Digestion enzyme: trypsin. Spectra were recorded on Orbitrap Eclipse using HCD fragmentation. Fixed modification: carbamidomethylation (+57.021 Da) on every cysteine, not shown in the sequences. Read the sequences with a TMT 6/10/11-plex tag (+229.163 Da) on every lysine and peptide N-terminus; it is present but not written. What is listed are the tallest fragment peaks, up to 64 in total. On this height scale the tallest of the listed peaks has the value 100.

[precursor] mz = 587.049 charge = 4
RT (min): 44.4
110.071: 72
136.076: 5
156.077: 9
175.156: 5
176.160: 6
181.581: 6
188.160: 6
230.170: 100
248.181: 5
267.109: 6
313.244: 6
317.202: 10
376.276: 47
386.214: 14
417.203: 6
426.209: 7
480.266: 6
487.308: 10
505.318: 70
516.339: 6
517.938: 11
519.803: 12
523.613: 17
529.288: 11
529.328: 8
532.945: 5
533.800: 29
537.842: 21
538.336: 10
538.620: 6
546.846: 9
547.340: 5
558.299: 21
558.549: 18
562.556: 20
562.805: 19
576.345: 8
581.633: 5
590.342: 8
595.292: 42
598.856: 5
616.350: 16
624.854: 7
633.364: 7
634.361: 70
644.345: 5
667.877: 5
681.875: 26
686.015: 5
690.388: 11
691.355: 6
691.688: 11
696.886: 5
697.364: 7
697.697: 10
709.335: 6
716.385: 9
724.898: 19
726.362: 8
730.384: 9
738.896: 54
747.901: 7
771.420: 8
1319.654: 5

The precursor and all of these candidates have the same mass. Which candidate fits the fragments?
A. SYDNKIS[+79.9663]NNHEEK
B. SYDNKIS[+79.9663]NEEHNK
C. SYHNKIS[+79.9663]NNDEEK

A
The b and y ions that match come to 11 for A, 7 for B and 6 for C.

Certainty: 99%
Matched peaks: 376.276 -> y1; 505.318 -> y2; 634.361 -> y3; 771.420 -> y4; 386.214 -> y4++; 317.202 -> b1; 480.266 -> b2; 595.292 -> b3; 709.335 -> b4; 533.800 -> b5++; 590.342 -> b6++; 487.308 -> y2-H2O; 616.350 -> y3-H2O; 624.854 -> b7-H3PO4++; 681.875 -> b8-H3PO4++; 738.896 -> b9-H3PO4++; 562.556 -> parent-H3PO4++++; 267.109 -> HE internal; 110.071 -> immonium H; 136.076 -> immonium Y; 230.170 -> cleaved tag; 562.805 -> parent-H3PO4++++ isotope